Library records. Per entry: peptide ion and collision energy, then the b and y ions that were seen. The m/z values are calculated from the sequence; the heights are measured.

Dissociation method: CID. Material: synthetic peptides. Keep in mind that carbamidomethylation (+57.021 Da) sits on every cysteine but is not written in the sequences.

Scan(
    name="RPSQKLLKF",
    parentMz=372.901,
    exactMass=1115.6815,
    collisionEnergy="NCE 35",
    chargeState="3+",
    peaks={166.086: (40, "y1+"), 171.100: (1, "b3++"), 204.136: (1, "y3++"), 235.130: (1, "b4++"), 254.161: (46, "b2+"), 260.678: (21, "y4++"), 294.181: (15, "y2+"), 299.177: (3, "b5++"), 324.726: (9, "y5++"), 341.193: (11, "b3+"), 355.719: (36, "b6++"), 388.755: (1, "y6++"), 407.265: (31, "y3+"), 412.261: (16, "b7++"), 432.271: (14, "y7++"), 469.252: (31, "b4+"), 476.309: (100, "b8++"), 480.797: (3, "y8++"), 520.349: (38, "y4+"), 597.347: (22, "b5+"), 648.444: (9, "y5+"), 710.431: (6, "b6+"), 776.503: (1, "y6+"), 823.515: (14, "b7+"), 863.535: (1, "y7+")}
)

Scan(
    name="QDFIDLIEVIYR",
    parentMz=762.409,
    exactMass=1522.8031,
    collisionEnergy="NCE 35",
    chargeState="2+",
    peaks={244.093: (5, "b2+"), 338.182: (33, "y2+"), 391.161: (20, "b3+"), 451.266: (40, "y3+"), 453.276: (1, "y7++"), 504.245: (11, "b4+"), 510.790: (1, "y8++"), 550.335: (35, "y4+"), 567.332: (2, "y9++"), 619.272: (11, "b5+"), 640.866: (2, "y10++"), 679.377: (100, "y5+"), 698.380: (1, "y11++"), 732.356: (16, "b6+"), 792.461: (76, "y6+"), 845.440: (18, "b7+"), 905.545: (40, "y7+"), 974.483: (9, "b8+"), 1020.572: (88, "y8+"), 1073.551: (14, "b9+"), 1133.656: (29, "y9+"), 1186.635: (16, "b10+"), 1280.725: (23, "y10+"), 1349.699: (3, "b11+"), 1395.752: (2, "y11+")}
)

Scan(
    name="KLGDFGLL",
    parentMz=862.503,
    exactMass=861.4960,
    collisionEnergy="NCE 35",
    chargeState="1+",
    peaks={242.186: (1, "b2+"), 245.186: (1, "y2+"), 299.208: (3, "b3+"), 302.207: (1, "y3+"), 414.235: (30, "b4+"), 449.276: (2, "y4+"), 561.303: (14, "b5+"), 564.303: (1, "y5+"), 618.325: (15, "b6+"), 621.324: (3, "y6+"), 731.409: (100, "b7+"), 734.408: (12, "y7+")}
)

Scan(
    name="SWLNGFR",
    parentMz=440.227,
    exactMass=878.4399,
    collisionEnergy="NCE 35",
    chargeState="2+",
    peaks={175.119: (4, "y1+"), 247.130: (2, "y4++"), 274.119: (67, "b2+"), 322.187: (2, "y2+"), 379.209: (7, "y3+"), 387.203: (14, "b3+"), 396.711: (5, "y6++"), 493.252: (31, "y4+"), 501.246: (3, "b4+"), 558.267: (1, "b5+"), 606.336: (100, "y5+"), 705.336: (1, "b6+"), 792.415: (1, "y6+")}
)

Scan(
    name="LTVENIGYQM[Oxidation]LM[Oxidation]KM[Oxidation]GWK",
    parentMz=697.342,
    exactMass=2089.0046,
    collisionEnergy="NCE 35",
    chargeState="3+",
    peaks={215.139: (3, "b2+"), 269.128: (1, "y4++"), 314.207: (1, "b3+"), 333.176: (1, "y5++"), 333.192: (1, "y2+"), 390.214: (1, "y3+"), 406.693: (1, "y6++"), 443.250: (2, "b4+"), 463.235: (1, "y7++"), 536.753: (1, "y8++"), 537.249: (1, "y4+"), 557.293: (3, "b5+"), 600.782: (2, "y9++"), 665.344: (10, "y5+"), 682.314: (8, "y10++"), 710.825: (25, "y11++"), 727.398: (1, "b7+"), 767.367: (8, "y12++"), 777.389: (1, "b13++"), 812.379: (1, "y6+"), 824.388: (23, "y13++"), 850.906: (1, "b14++"), 879.417: (2, "b15++"), 888.910: (45, "y14++"), 890.462: (6, "b8+"), 925.463: (1, "y7+"), 938.444: (100, "y15++"), 972.457: (1, "b16++"), 1018.520: (1, "b9+"), 1072.499: (1, "y8+"), 1165.556: (1, "b10+"), 1278.640: (1, "b11+")}
)

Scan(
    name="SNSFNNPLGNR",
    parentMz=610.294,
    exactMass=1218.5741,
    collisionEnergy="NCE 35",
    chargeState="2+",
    peaks={175.119: (2, "y1+"), 202.082: (9, "b2+"), 278.664: (1, "y5++"), 289.114: (15, "b3+"), 289.162: (15, "y2+"), 335.685: (1, "y6++"), 346.183: (49, "y3+"), 392.707: (2, "y7++"), 436.183: (4, "b4+"), 459.267: (6, "y4+"), 466.241: (3, "y8++"), 509.757: (38, "y9++"), 550.226: (12, "b5+"), 556.320: (100, "y5+"), 566.778: (6, "y10++"), 664.269: (19, "b6+"), 670.363: (38, "y6+"), 761.321: (1, "b7+"), 784.406: (44, "y7+"), 874.405: (8, "b8+"), 931.427: (23, "b9+"), 931.474: (23, "y8+"), 1018.506: (25, "y9+"), 1045.470: (5, "b10+"), 1132.549: (1, "y10+")}
)

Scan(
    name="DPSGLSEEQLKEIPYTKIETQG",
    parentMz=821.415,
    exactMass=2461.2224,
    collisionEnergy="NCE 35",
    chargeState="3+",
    peaks={300.119: (1, "b3+"), 305.146: (2, "y3+"), 338.187: (1, "y6++"), 357.140: (1, "b4+"), 434.188: (1, "y4+"), 470.225: (4, "b5+"), 470.243: (4, "y8++"), 518.769: (32, "y9++"), 547.272: (1, "y5+"), 557.257: (2, "b6+"), 575.311: (3, "y10++"), 592.793: (6, "b11++"), 639.832: (1, "y11++"), 657.315: (62, "b12++"), 675.367: (4, "y6+"), 686.299: (2, "b7+"), 703.880: (2, "y12++"), 713.857: (93, "b13++"), 760.422: (3, "y13++"), 762.383: (4, "b14++"), 776.415: (5, "y7+"), 815.342: (1, "b8+"), 843.915: (1, "b15++"), 888.973: (2, "y15++"), 894.439: (4, "b16++"), 939.478: (4, "y8+"), 943.400: (5, "b9+"), 953.494: (3, "y16++"), 958.486: (3, "b17++"), 997.010: (13, "y17++"), 1015.028: (4, "b18++"), 1036.531: (100, "y9+"), 1053.552: (3, "y18++"), 1056.484: (8, "b10+"), 1079.549: (17, "b19++"), 1082.063: (5, "y19++"), 1125.579: (4, "y20++"), 1130.073: (11, "b20++"), 1149.615: (2, "y10+"), 1184.579: (3, "b11+"), 1278.658: (1, "y11+"), 1313.622: (15, "b12+"), 1406.753: (1, "y12+"), 1426.706: (13, "b13+"), 1519.837: (1, "y13+"), 1523.759: (1, "b14+"), 1686.822: (1, "b15+"), 1787.870: (1, "b16+")}
)

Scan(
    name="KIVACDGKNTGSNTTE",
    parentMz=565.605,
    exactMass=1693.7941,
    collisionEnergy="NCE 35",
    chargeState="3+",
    peaks={171.131: (1, "b3++"), 242.186: (1, "b2+"), 249.108: (6, "y2+"), 286.665: (1, "b5++"), 341.255: (1, "b3+"), 344.178: (1, "b6++"), 350.156: (1, "y3+"), 372.689: (1, "b7++"), 412.292: (1, "b4+"), 436.737: (1, "b8++"), 464.199: (2, "y4+"), 476.223: (1, "y9++"), 493.758: (2, "b9++"), 504.733: (9, "y10++"), 544.282: (6, "b10++"), 551.231: (1, "y5+"), 562.247: (1, "y11++"), 572.323: (1, "b5+"), 572.793: (1, "b11++"), 608.252: (2, "y6+"), 616.309: (6, "b12++"), 642.262: (1, "y12++"), 673.330: (8, "b13++"), 677.781: (1, "y13++"), 687.349: (2, "b6+"), 709.300: (2, "y7+"), 723.854: (29, "b14++"), 727.315: (1, "y14++"), 744.371: (1, "b7+"), 774.378: (100, "b15++"), 783.857: (2, "y15++"), 823.343: (1, "y8+"), 872.466: (1, "b8+"), 951.438: (1, "y9+"), 1008.459: (1, "y10+"), 1123.486: (1, "y11+"), 1283.517: (1, "y12+")}
)

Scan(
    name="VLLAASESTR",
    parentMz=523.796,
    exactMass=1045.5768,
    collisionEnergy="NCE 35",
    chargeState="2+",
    peaks={175.119: (2, "y1+"), 213.160: (38, "b2+"), 276.167: (6, "y2+"), 290.140: (1, "y5++"), 325.659: (1, "y6++"), 326.244: (26, "b3+"), 361.177: (1, "y7++"), 363.199: (13, "y3+"), 397.281: (24, "b4+"), 417.719: (41, "y8++"), 468.318: (29, "b5+"), 474.261: (5, "y9++"), 492.241: (16, "y4+"), 555.350: (6, "b6+"), 579.273: (60, "y5+"), 650.310: (70, "y6+"), 684.393: (7, "b7+"), 721.348: (69, "y7+"), 771.425: (4, "b8+"), 834.432: (100, "y8+"), 872.472: (1, "b9+"), 947.516: (2, "y9+")}
)

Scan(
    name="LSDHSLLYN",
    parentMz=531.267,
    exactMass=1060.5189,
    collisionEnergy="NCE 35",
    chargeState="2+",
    peaks={201.123: (1, "b2+"), 227.108: (1, "b4++"), 296.124: (54, "y2+"), 316.150: (1, "b3+"), 327.166: (1, "b6++"), 383.708: (1, "b7++"), 409.208: (11, "y3+"), 431.209: (1, "y7++"), 453.209: (2, "b4+"), 465.240: (22, "b8++"), 540.241: (2, "b5+"), 609.324: (2, "y5+"), 653.325: (19, "b6+"), 746.383: (1, "y6+"), 766.409: (88, "b7+"), 861.410: (2, "y7+"), 929.473: (100, "b8+"), 948.442: (1, "y8+")}
)

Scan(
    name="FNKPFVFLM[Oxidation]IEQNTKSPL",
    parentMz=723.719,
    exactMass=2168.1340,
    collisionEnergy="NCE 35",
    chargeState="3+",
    peaks={229.155: (9, "y2+"), 244.137: (1, "b4++"), 262.119: (1, "b2+"), 273.168: (1, "y5++"), 316.187: (4, "y3+"), 330.190: (1, "y6++"), 367.205: (1, "b6++"), 390.214: (1, "b3+"), 394.219: (1, "y7++"), 444.282: (1, "y4+"), 458.740: (1, "y8++"), 487.266: (1, "b4+"), 497.281: (1, "b8++"), 515.282: (1, "y9++"), 545.329: (1, "y5+"), 570.799: (2, "b9++"), 588.800: (1, "y10++"), 627.341: (2, "b10++"), 634.335: (1, "b5+"), 645.342: (2, "y11++"), 659.372: (6, "y6+"), 691.862: (5, "b11++"), 733.403: (1, "b6+"), 755.892: (2, "b12++"), 768.411: (1, "y13++"), 787.431: (2, "y7+"), 812.913: (1, "b13++"), 841.945: (1, "y14++"), 863.437: (4, "b14++"), 880.472: (1, "b7+"), 890.471: (2, "y15++"), 916.473: (2, "y8+"), 927.485: (31, "b15++"), 971.001: (100, "b16++"), 993.556: (1, "b8+"), 1011.540: (1, "y17++"), 1029.557: (1, "y9+"), 1140.591: (1, "b9+"), 1176.593: (1, "y10+"), 1253.675: (1, "b10+"), 1289.677: (1, "y11+"), 1382.718: (1, "b11+"), 1624.819: (1, "b13+"), 1725.867: (1, "b14+")}
)

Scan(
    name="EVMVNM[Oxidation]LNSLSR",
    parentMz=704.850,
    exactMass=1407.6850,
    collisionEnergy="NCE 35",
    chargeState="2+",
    peaks={229.118: (5, "b2+"), 262.151: (14, "y2+"), 345.201: (2, "y6++"), 360.159: (10, "b3+"), 375.235: (12, "y3+"), 418.718: (1, "y7++"), 459.227: (9, "b4+"), 462.267: (27, "y4+"), 475.740: (9, "y8++"), 525.274: (15, "y9++"), 573.270: (5, "b5+"), 576.310: (32, "y5+"), 590.794: (86, "y10++"), 640.328: (5, "y11++"), 689.394: (26, "y6+"), 720.305: (3, "b6+"), 833.390: (6, "b7+"), 836.429: (19, "y7+"), 947.432: (6, "b8+"), 950.472: (100, "y8+"), 1034.464: (3, "b9+"), 1049.541: (23, "y9+"), 1147.549: (6, "b10+"), 1180.581: (11, "y10+"), 1234.581: (3, "b11+"), 1279.650: (1, "y11+")}
)

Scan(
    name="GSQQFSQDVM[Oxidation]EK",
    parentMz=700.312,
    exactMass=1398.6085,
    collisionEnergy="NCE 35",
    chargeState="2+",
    peaks={273.119: (3, "b3+"), 276.155: (5, "y2+"), 383.176: (5, "y6++"), 401.178: (8, "b4+"), 423.191: (45, "y3+"), 426.692: (1, "y7++"), 500.226: (4, "y8++"), 522.259: (17, "y4+"), 548.246: (41, "b5+"), 564.255: (5, "y9++"), 628.285: (26, "y10++"), 635.278: (13, "b6+"), 637.286: (40, "y5+"), 763.337: (10, "b7+"), 765.345: (24, "y6+"), 852.377: (100, "y7+"), 878.364: (9, "b8+"), 977.432: (28, "b9+"), 999.445: (62, "y8+"), 1124.468: (13, "b10+"), 1127.504: (27, "y9+"), 1253.510: (11, "b11+"), 1255.562: (1, "y10+")}
)

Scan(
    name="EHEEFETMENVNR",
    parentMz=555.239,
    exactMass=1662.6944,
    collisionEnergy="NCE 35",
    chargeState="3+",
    peaks={175.119: (4, "y1+"), 251.640: (3, "y4++"), 263.101: (1, "b4++"), 267.109: (1, "b2+"), 289.162: (32, "y2+"), 316.162: (10, "y5++"), 336.635: (1, "b5++"), 381.682: (26, "y6++"), 388.230: (29, "y3+"), 396.151: (1, "b3+"), 401.156: (8, "b6++"), 432.206: (29, "y7++"), 451.680: (21, "b7++"), 496.727: (3, "y8++"), 502.273: (61, "y4+"), 517.200: (44, "b8++"), 525.194: (6, "b4+"), 570.261: (3, "y9++"), 581.721: (39, "b9++"), 631.316: (100, "y5+"), 638.743: (41, "b10++"), 672.262: (7, "b5+"), 688.277: (56, "b11++"), 699.304: (1, "y11++"), 745.299: (16, "b12++"), 762.356: (17, "y6+"), 767.833: (4, "y12++"), 801.305: (27, "b6+"), 863.404: (10, "y7+"), 902.353: (24, "b7+"), 992.447: (1, "y8+"), 1033.393: (9, "b8+"), 1162.436: (2, "b9+"), 1276.479: (1, "b10+")}
)